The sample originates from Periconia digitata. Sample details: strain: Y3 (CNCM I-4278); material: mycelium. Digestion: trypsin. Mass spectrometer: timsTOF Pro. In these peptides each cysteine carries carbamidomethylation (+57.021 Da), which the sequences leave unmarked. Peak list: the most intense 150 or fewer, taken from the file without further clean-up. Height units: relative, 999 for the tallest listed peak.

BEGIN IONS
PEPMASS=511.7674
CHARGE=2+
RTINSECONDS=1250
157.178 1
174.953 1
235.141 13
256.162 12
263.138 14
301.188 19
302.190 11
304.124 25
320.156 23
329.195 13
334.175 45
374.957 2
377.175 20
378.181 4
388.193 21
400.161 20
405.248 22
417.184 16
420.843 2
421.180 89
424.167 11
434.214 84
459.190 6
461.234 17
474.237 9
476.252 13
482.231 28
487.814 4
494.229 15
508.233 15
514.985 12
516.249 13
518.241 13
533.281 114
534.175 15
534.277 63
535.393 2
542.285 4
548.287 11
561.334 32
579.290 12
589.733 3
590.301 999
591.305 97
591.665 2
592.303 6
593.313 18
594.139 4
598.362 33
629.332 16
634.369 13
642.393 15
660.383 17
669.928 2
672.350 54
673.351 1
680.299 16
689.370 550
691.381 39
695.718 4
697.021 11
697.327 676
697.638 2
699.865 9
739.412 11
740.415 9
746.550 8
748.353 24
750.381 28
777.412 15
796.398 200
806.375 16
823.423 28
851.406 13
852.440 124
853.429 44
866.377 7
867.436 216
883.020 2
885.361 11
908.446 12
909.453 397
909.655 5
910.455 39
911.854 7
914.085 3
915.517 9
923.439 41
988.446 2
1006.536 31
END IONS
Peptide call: LGYVGVVCR, probability 0.99
Elemental formula: C45H75N13O12S
Calculated monoisotopic mass: 1021.5379 Da
Precursor mass error: -17.2 ppm
Source protein: dynamin GTPase (PDIGIT_LOCUS14191, A0A9W4UQB1)
Protein's organism: Periconia digitata
Neutral mass: 1021.520 Da
Assignments:
int. YV-CO: 235.14
int. VGV: 256.16
int. YV: 263.14
int. GYV: 320.16
b3+: 334.18
y3-NH3+: 417.18
y3+: 434.21
y4+: 533.28
y5+: 590.30
y5+ 13C: 591.31
y5+ 13C2: 592.30
y6-NH3+: 672.35
y6-NH3+ 13C: 673.35
y6+: 689.37
y7+: 852.44
y8+: 909.45
y8+ 13C: 910.46